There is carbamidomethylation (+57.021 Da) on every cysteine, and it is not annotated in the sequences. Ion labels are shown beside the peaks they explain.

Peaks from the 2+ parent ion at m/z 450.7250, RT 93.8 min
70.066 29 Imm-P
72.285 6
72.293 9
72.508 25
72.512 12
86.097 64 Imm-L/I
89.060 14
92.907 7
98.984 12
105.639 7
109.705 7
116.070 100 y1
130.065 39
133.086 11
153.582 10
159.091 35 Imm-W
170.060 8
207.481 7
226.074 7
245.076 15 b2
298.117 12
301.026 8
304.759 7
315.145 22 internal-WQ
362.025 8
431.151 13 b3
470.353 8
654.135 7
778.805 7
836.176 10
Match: DEWQLLP
Conf.: likely, 75%
Other possibilities: another sequence or form (long shot, 25%)

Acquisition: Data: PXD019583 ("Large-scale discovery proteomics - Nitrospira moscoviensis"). The sample analysed here came from Nitrospira moscoviensis. Sample details: run type: fraction series; strain: M-1; genome: NZ_CP011801.1; material: cells; medium: NOB mineral salts medium with nitrite; setting: membrane bioreactor, steady state; extract: soluble protein fraction, high pH reversed-phase fractionated; fraction: high pH fraction 3. Protease for the digest: trypsin. The peptides were measured on Q Exactive.